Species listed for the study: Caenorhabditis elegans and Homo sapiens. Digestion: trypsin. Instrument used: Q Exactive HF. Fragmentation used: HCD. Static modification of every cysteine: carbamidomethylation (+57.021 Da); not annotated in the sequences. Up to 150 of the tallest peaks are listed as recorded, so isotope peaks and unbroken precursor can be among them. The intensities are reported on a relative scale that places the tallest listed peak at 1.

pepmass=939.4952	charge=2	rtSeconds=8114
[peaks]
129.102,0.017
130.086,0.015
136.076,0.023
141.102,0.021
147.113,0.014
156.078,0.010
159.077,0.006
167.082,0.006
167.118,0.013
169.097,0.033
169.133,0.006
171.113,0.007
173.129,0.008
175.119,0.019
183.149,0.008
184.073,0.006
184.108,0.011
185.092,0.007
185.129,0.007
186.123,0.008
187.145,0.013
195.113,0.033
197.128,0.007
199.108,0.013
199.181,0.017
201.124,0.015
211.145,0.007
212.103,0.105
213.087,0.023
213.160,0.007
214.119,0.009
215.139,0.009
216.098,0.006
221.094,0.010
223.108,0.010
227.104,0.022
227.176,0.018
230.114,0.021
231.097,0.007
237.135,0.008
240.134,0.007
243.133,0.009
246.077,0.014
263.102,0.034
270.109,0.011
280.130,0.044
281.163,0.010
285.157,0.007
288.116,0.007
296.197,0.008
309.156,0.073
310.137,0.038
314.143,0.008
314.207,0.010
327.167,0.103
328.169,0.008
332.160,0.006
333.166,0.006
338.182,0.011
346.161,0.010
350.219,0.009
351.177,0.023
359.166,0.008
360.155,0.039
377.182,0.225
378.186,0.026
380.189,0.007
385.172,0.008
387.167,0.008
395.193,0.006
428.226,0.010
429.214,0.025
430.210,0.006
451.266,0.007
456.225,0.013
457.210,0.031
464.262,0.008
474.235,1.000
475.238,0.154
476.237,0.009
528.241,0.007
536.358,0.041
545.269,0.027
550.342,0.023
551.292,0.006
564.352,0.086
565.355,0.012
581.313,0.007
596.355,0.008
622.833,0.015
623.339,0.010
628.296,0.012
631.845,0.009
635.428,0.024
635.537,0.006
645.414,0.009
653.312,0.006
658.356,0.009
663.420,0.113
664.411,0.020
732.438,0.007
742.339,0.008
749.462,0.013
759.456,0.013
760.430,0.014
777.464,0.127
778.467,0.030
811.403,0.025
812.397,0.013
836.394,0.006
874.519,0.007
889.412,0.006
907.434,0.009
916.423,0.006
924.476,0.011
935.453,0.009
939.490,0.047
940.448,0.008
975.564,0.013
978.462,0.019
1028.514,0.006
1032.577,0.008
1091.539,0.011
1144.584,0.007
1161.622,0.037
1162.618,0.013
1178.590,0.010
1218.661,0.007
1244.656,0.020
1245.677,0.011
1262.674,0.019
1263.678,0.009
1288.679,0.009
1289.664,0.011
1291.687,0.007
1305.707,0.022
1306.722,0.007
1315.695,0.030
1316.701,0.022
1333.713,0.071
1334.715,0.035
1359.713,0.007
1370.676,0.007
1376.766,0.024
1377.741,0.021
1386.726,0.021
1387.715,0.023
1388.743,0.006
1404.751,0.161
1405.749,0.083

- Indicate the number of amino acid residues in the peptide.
  The peptide has 18 residues.

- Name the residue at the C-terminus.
  Phenylalanine, F.

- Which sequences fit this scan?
  ILSLHVNPTGETAAPPNF
Assignment confidence: high, 99%

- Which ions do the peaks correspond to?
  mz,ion
280.130,y_2
377.182,y_3
474.235,y_4
545.269,y_5
227.176,b_2
314.207,b_3
564.352,b_5
663.420,b_6
777.464,b_7
874.519,b_8
975.564,b_9
1032.577,b_10
1161.622,b_11
581.313,b_11++
1262.674,b_12
631.845,b_12++
1333.713,b_13
1404.751,b_14
263.102,y_2-NH3
360.155,y_3-NH3
456.225,y_4-H2O
457.210,y_4-NH3
528.241,y_5-NH3
296.197,b_3-H2O
645.414,b_6-H2O
759.456,b_7-H2O
760.430,b_7-NH3
1244.656,b_12-H2O
622.833,b_12-H2O++
1315.695,b_13-H2O
658.356,b_13-H2O++
1387.715,b_14-NH3
199.181,a_2
536.358,a_5
635.428,a_6
939.490,parent++
141.102,int. AP-CO
159.077,int. TG
167.118,int. PP-CO
169.097,int. AP
171.113,int. PT-CO
173.129,int. LS-CO
184.108,int. NP-CO
186.123,int. VN-CO
195.113,int. PP
199.108,int. PT
201.124,int. LS
212.103,int. NP
213.087,int. ET-H2O
214.119,int. VN
231.097,int. ET
237.135,int. HV
240.134,int. AAP
309.156,int. PPN
338.182,int. SLH
350.219,int. LHV
351.177,int. HVN
385.172,int. PTGE
451.266,int. LSLH
464.262,int. LHVN
378.186,y_3 13C
475.238,y_4 13C
565.355,b_5 13C
623.339,b_12-H2O++ 13C
778.467,b_7 13C
1162.618,b_11 13C
1263.678,b_12 13C
1316.701,b_13-H2O 13C
1334.715,b_13 13C
1405.749,b_14 13C

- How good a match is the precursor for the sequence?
  Using the theoretical m/z of 939.4914, one obtains an error of +4.0 ppm.

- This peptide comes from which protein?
  Nematode cuticle collagen N-terminal domain-containing protein (col-184, Q19470, Caenorhabditis elegans), residues 60 to 77.

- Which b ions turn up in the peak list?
  b2, b3, b5, b6, b7, b8, b9, b10, b11, b12, b13 and b14.